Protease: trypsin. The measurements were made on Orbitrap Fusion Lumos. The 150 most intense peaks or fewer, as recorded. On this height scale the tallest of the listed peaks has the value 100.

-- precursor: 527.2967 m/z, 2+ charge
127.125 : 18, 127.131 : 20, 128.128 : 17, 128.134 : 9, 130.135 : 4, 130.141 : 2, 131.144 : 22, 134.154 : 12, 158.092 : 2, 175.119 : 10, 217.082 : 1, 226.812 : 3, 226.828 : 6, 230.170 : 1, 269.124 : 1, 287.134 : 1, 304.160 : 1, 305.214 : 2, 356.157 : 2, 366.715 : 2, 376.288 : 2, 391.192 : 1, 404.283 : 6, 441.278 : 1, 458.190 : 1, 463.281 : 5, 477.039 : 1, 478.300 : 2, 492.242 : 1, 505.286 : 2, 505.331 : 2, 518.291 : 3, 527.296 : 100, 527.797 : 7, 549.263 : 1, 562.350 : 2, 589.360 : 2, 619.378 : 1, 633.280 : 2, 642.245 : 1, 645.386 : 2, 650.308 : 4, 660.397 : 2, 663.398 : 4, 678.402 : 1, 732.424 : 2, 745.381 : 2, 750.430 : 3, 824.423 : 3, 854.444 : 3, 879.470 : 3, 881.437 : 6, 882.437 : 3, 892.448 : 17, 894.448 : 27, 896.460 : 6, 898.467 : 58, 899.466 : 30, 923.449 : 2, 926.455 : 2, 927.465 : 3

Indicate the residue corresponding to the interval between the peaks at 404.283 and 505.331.
Here the gap is 101.048, a match for threonine (T) with its residue mass of 101.048.

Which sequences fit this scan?
[+304.2071]-VTGTSER
Probability correct: 99%

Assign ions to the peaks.
127.125 -> reporter ion; 127.131 -> reporter ion; 128.128 -> reporter ion; 128.134 -> reporter ion; 130.135 -> reporter ion; 130.141 -> reporter ion; 131.144 -> reporter ion; 134.154 -> reporter ion; 158.092 -> y1-NH3; 175.119 -> y1; 287.134 -> y2-NH3; 304.160 -> y2; 305.214 -> intact tag; 376.288 -> a1; 391.192 -> y3; 404.283 -> b1; 492.242 -> y4; 505.331 -> b2; 518.291 -> precursor-H2O++; 527.296 -> precursor++; 527.797 -> precursor++ isotope; 549.263 -> y5; 562.350 -> b3; 633.280 -> y6-NH3; 645.386 -> b4-H2O; 650.308 -> y6; 663.398 -> b4; 732.424 -> b5-H2O; 750.430 -> b5; 879.470 -> b6

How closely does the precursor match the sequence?
Calculated m/z: 527.2966; error: +0.2 ppm.

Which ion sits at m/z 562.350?
m/z 562.350: b3, the first 3 residues (VTG), charge 1+.

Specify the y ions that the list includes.
y1, y2, y3, y4, y5 and y6.